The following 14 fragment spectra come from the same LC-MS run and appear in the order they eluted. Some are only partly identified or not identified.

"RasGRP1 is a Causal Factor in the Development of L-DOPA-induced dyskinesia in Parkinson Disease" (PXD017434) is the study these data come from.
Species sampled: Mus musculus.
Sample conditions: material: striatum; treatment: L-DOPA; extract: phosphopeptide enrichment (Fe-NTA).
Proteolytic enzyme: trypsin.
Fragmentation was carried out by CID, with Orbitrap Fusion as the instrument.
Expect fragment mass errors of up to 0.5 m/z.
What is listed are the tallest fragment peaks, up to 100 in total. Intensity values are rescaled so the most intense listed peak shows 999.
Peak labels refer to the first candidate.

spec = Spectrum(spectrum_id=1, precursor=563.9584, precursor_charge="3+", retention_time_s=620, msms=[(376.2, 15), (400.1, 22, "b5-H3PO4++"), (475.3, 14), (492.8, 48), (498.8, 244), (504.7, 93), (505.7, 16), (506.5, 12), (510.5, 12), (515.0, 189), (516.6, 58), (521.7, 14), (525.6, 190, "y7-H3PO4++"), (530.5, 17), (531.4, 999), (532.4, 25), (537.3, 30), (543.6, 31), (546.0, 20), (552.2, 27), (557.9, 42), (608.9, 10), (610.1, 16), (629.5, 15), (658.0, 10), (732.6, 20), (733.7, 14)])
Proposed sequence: [TMT6plex]-RRSST[Phospho]T[Phospho]HVK[TMT6plex] (confidence 0.15); or [TMT6plex]-RRSS[Phospho]TT[Phospho]HVK[TMT6plex] (confidence 0.15); or [TMT6plex]-SPEDT[Phospho]YRGVK[TMT6plex] (confidence 0.10); or [TMT6plex]-RRS[Phospho]STT[Phospho]HVK[TMT6plex] (confidence 0.10)

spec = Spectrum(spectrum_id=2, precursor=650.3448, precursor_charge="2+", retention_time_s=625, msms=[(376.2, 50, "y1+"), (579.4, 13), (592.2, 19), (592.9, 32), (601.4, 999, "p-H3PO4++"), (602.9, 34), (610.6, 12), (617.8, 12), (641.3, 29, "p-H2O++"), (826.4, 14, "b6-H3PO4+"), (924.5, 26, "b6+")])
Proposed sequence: [TMT6plex]-RGQS[Phospho]ADK[TMT6plex] (confidence 0.60)

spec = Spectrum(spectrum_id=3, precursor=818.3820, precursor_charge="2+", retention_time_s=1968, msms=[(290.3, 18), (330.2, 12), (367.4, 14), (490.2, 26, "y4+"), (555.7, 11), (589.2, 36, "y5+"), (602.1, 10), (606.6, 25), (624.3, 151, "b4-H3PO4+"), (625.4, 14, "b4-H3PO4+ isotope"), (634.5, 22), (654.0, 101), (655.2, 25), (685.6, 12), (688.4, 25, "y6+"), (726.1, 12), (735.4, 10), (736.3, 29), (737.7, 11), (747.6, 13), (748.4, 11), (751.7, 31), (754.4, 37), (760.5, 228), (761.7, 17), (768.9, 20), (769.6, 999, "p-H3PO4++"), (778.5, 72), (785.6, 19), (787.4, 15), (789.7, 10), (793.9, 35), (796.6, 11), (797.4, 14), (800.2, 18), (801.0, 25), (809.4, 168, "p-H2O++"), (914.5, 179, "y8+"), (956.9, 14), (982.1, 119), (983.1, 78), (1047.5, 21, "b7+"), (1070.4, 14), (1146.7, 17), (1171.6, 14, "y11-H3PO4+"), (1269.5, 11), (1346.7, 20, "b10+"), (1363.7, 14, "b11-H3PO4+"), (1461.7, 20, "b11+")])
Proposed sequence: [TMT6plex]-HTSS[Phospho]PEVVAEDR (confidence 0.95)

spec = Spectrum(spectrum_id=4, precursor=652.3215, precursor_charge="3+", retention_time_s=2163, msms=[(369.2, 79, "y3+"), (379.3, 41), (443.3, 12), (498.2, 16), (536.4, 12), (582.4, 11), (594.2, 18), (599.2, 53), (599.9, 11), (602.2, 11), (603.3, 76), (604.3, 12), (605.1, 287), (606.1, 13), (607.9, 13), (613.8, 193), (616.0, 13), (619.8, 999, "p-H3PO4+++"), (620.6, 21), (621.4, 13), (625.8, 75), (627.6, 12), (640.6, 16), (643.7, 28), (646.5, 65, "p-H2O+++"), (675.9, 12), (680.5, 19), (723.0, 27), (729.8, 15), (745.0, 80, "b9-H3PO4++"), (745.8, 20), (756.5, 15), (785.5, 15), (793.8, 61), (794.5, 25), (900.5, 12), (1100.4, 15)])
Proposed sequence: [TMT6plex]-K[TMT6plex]TS[Phospho]QSEEEEPPR (confidence 0.65); or [TMT6plex]-K[TMT6plex]T[Phospho]SQSEEEEPPR (confidence 0.25); or [TMT6plex]-K[TMT6plex]TSQS[Phospho]EEEEPPR (confidence 0.05)

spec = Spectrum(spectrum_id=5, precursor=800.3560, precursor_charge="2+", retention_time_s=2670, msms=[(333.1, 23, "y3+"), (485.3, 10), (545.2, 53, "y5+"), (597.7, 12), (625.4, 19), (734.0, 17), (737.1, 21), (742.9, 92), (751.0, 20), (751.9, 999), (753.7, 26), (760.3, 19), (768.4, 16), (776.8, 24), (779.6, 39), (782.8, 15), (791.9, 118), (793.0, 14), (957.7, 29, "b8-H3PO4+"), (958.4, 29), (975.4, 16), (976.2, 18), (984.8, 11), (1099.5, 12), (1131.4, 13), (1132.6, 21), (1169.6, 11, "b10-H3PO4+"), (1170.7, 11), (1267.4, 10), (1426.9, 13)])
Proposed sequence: [TMT6plex]-NSAPASMS[Phospho]PDGTR (confidence 0.55); or [TMT6plex]-NSAPAS[Phospho]MSPDGTR (confidence 0.15); or [TMT6plex]-NS[Phospho]APASMSPDGTR (confidence 0.10); or [TMT6plex]-NSAPASMSPDGT[Phospho]R (confidence 0.05)

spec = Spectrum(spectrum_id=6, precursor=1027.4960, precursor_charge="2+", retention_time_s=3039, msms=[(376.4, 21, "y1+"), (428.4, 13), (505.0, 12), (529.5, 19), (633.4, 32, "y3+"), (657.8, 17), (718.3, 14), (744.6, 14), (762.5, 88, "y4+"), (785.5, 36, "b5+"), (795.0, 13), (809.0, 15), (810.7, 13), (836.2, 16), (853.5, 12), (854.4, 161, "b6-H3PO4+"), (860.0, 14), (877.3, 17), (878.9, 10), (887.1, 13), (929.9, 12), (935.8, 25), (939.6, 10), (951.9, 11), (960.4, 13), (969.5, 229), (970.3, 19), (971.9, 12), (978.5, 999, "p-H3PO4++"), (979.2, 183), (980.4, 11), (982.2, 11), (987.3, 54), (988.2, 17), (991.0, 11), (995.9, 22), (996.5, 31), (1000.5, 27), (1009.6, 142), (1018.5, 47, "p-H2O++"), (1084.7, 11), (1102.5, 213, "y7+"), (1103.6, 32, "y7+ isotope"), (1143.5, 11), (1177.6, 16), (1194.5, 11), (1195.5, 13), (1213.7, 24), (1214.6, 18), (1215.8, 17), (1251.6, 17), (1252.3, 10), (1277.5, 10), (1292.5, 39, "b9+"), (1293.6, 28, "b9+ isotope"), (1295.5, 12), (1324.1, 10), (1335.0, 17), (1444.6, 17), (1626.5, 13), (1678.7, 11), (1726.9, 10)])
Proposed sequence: [TMT6plex]-PTTQQS[Phospho]PQDEQEK[TMT6plex] (confidence 0.99)

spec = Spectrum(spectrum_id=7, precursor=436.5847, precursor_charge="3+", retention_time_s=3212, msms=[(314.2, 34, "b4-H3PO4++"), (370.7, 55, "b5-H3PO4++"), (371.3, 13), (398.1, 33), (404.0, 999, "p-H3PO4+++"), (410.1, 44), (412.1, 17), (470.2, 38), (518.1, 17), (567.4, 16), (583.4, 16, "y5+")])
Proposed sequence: [TMT6plex]-TRAS[Phospho]LPVVR (confidence 0.85); or [TMT6plex]-T[Phospho]RASLPVVR (confidence 0.10)

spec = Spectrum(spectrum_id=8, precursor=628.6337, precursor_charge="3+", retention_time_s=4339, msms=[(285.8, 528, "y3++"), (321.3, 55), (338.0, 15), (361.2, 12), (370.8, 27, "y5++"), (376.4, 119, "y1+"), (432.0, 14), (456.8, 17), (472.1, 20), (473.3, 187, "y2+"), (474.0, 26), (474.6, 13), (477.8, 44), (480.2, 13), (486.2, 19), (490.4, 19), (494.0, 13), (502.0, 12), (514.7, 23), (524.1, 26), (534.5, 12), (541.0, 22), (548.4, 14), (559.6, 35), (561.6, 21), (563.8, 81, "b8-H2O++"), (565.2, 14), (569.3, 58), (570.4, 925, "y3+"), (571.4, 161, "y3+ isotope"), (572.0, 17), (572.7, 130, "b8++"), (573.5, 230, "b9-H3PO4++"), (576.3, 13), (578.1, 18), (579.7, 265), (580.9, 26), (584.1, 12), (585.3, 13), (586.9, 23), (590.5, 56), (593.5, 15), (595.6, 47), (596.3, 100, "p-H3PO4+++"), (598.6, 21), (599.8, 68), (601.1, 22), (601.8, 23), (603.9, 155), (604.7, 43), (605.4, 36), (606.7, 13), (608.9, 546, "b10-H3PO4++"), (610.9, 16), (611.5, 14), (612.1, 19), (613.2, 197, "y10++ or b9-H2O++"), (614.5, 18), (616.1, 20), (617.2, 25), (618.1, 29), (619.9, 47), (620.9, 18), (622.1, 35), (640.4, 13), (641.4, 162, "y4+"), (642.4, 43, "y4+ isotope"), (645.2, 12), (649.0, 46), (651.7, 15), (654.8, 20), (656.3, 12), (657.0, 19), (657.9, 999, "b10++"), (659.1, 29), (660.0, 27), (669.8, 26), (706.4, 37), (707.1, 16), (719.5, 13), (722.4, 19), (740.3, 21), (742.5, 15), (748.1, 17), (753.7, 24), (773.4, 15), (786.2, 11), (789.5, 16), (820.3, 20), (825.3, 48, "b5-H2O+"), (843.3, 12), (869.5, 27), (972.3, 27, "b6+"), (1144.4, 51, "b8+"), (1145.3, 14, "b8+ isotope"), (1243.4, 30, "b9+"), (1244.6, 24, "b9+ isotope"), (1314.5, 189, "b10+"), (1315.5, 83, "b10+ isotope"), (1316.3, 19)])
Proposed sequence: [TMT6plex]-DM[Oxidation]S[Phospho]PSEGDVAPPK[TMT6plex] (confidence 0.95)

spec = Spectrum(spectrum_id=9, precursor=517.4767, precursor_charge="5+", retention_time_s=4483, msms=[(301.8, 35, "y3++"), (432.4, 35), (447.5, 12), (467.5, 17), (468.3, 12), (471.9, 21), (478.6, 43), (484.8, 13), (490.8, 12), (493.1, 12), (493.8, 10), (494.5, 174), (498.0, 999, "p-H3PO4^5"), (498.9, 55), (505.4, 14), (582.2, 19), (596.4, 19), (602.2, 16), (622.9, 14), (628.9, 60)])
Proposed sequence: [TMT6plex]-RLPSS[Phospho]PASPS[Phospho]PK[TMT6plex]GTPEK[TMT6plex] (confidence 0.15); or [TMT6plex]-RLPSSPAS[Phospho]PS[Phospho]PK[TMT6plex]GTPEK[TMT6plex] (confidence 0.15); or [TMT6plex]-RLPSS[Phospho]PAS[Phospho]PSPK[TMT6plex]GTPEK[TMT6plex] (confidence 0.15); or [TMT6plex]-RLPSS[Phospho]PASPSPK[TMT6plex]GT[Phospho]PEK[TMT6plex] (confidence 0.10)

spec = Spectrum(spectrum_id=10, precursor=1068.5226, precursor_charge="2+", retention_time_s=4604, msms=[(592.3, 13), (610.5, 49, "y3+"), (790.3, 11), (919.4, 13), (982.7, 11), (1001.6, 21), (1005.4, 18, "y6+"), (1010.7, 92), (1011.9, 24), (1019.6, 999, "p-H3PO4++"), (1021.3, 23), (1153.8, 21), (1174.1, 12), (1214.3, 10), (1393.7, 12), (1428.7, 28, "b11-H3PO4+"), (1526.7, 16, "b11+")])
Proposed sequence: [TMT6plex]-NDVSRENST[Phospho]VDFSK[TMT6plex] (confidence 0.60); or [TMT6plex]-NDVSRENS[Phospho]TVDFSK[TMT6plex] (confidence 0.15); or [TMT6plex]-NDVS[Phospho]RENSTVDFSK[TMT6plex] (confidence 0.10)

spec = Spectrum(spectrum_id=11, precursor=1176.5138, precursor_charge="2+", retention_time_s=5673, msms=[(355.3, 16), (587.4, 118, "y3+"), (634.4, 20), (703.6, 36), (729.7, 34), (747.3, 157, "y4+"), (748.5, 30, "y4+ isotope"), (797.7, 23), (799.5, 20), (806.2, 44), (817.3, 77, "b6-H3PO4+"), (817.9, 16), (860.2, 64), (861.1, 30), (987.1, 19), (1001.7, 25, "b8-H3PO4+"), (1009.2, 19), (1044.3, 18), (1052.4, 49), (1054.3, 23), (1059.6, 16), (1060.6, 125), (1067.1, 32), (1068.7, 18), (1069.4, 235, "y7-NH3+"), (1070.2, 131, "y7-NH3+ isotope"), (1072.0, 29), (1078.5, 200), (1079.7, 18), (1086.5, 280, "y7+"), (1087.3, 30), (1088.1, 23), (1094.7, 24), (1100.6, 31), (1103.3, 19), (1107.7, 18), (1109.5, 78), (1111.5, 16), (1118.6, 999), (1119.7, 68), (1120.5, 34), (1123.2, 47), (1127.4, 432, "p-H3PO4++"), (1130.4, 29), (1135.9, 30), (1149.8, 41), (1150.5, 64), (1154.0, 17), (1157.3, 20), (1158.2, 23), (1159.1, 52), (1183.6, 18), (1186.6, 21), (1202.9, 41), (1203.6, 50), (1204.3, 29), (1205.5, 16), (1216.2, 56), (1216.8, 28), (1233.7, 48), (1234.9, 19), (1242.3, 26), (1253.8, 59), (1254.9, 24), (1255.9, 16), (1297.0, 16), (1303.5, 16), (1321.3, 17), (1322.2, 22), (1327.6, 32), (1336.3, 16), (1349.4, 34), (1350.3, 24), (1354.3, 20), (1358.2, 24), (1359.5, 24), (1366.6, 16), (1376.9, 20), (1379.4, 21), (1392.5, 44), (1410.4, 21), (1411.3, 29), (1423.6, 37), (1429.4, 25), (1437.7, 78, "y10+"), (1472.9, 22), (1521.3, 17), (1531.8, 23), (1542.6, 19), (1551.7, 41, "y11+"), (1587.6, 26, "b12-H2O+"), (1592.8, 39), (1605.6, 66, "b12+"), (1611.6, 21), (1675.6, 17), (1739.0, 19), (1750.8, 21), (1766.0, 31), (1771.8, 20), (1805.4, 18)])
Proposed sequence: [TMT6plex]-SETSS[Phospho]NPSS[Phospho]PEIC[Carbamidomethyl]PNK[TMT6plex] (confidence 0.70); or [TMT6plex]-SETS[Phospho]SNPSS[Phospho]PEIC[Carbamidomethyl]PNK[TMT6plex] (confidence 0.10); or [TMT6plex]-S[Phospho]ETSSNPSS[Phospho]PEIC[Carbamidomethyl]PNK[TMT6plex] (confidence 0.10); or [TMT6plex]-SET[Phospho]SSNPSS[Phospho]PEIC[Carbamidomethyl]PNK[TMT6plex] (confidence 0.05)

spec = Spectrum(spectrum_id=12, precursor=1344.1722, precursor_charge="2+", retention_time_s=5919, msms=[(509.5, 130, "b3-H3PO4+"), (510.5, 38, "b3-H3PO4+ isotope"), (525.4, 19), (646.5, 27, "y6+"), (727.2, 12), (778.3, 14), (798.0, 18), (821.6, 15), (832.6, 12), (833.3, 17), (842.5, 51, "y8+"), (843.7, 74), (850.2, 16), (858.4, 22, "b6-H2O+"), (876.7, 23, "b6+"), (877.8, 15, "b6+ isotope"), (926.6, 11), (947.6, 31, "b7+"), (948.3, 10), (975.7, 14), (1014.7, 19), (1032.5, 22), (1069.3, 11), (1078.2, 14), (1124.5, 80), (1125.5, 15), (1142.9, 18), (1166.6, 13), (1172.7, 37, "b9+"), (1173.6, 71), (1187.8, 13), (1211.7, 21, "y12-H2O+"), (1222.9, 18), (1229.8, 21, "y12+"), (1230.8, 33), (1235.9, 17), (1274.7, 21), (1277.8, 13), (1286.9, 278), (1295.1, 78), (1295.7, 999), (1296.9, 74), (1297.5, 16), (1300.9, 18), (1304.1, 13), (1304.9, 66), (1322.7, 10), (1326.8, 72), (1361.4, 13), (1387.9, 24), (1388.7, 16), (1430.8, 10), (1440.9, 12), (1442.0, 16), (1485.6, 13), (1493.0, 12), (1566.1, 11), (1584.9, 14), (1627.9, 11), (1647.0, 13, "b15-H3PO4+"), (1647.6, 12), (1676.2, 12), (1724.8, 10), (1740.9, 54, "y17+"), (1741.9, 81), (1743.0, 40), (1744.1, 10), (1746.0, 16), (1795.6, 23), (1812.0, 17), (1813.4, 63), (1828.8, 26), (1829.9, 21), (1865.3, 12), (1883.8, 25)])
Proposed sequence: [TMT6plex]-LPS[Phospho]PTAAPQQSASQATPVTQGQGR (confidence 0.95)

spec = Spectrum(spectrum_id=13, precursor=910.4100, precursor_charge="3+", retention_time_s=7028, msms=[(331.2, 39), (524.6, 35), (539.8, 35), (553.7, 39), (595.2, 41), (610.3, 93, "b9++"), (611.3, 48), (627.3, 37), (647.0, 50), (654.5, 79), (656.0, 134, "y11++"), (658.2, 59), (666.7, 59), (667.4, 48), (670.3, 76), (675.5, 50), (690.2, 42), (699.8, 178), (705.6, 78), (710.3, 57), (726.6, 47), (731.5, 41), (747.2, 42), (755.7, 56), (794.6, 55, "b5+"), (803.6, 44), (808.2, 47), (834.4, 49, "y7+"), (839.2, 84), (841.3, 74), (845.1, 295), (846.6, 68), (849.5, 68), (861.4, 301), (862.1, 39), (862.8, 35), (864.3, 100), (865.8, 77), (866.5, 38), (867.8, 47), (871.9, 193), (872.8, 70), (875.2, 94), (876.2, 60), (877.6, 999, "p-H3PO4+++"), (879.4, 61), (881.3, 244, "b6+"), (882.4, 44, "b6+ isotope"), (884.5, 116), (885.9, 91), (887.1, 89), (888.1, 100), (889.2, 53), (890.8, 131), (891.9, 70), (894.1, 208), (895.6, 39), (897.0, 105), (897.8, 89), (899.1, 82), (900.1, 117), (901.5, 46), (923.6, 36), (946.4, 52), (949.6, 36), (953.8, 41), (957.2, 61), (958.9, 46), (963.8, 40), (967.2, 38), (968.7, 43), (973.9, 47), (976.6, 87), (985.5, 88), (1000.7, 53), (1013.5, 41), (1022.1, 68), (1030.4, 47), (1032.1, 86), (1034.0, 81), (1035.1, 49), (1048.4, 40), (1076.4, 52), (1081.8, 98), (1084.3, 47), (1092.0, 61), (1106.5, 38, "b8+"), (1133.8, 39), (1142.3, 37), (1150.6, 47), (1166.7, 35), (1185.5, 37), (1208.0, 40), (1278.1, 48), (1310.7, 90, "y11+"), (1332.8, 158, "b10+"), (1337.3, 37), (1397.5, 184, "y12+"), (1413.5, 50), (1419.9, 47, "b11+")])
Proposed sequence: [TMT6plex]-QSYGESPQLLSPT[Phospho]PTEGDQDDR (confidence 0.85)

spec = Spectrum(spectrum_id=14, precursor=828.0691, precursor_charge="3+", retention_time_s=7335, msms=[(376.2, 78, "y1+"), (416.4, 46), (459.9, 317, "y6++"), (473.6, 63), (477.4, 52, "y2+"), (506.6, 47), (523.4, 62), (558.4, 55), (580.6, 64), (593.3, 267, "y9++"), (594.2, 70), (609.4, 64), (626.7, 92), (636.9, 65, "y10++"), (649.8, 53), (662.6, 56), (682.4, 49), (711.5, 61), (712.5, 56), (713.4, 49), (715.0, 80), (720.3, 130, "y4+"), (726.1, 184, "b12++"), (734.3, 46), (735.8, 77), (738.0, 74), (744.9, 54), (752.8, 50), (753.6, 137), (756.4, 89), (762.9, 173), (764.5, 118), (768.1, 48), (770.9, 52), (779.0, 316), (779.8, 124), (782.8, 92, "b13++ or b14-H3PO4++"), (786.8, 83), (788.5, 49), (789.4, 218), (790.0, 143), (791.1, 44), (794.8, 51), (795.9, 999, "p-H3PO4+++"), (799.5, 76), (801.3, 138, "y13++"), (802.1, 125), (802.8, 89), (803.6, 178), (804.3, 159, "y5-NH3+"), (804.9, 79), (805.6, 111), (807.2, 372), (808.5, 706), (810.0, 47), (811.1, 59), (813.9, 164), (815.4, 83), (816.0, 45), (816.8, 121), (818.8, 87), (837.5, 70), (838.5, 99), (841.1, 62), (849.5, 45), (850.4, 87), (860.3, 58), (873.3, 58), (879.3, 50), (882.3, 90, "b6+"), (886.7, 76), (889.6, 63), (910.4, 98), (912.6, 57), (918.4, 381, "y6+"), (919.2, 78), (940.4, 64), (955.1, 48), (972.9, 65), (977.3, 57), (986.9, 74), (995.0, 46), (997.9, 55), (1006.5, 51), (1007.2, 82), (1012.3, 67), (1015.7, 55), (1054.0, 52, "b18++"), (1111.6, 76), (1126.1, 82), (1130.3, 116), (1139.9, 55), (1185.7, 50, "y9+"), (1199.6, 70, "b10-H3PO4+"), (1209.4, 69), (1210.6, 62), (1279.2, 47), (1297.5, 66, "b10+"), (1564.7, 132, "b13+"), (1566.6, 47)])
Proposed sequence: [TMT6plex]-ADS[Phospho]LDAPC[Carbamidomethyl]ASPGLPTQDTK[TMT6plex] (confidence 0.65); or [TMT6plex]-ADSLDAPC[Carbamidomethyl]AS[Phospho]PGLPTQDTK[TMT6plex] (confidence 0.30)